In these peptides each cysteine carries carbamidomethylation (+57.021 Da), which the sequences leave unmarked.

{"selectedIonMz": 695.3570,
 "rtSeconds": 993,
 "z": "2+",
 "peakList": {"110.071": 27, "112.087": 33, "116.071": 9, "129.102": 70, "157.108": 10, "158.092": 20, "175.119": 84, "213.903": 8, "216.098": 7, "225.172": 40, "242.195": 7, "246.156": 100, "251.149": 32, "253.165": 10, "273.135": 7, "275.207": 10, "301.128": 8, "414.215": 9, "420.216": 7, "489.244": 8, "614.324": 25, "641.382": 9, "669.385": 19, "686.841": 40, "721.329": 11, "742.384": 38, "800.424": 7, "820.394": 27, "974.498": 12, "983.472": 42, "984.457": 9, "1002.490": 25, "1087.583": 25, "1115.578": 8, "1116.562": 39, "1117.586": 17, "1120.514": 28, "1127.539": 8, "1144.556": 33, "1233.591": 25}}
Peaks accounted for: 175.119 y1 +R | 246.156 y2 +A | 489.244 y4 +NE | 721.329 y6 +MT | 820.394 y7 +V | 983.472 y8 +Y | 1120.514 y9 +H | 1233.591 y10 +L | 669.385 b5 | 800.424 b6 +M | 1144.556 b9 +TNE | 157.108 y1-H2O | 158.092 y1-NH3 | 253.165 b2-NH3 | 1127.539 b9-NH3 | 242.195 a2 | 1116.562 a9 | 686.841 precursor-NH3^2 | 216.098 int TN | 251.149 int LH | 273.135 int HY-CO | 301.128 int HY | 414.215 int LHY | 110.071 imm. H | 112.087 imm. R-NH3
Peptide: RLHYVMTNEAR
Probability: 99%
Modified residues: none | Chemical formula: C59H96N20O17S | Theoretical neutral mass: 1388.6983 Da | Precursor error: +0.8 ppm | Matched intensity: 67% | Cleavages seen: 9 of 10

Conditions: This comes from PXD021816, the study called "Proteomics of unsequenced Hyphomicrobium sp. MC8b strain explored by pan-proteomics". Species: Hyphomicrobium sp. MC8b. Sample conditions: strain: MC8b; material: cells; medium: mineral minimal medium; time: exponential phase; genome: PRJEB40967. The protein sample was treated with trypsin for digestion. MS/MS acquired on Q Exactive HF.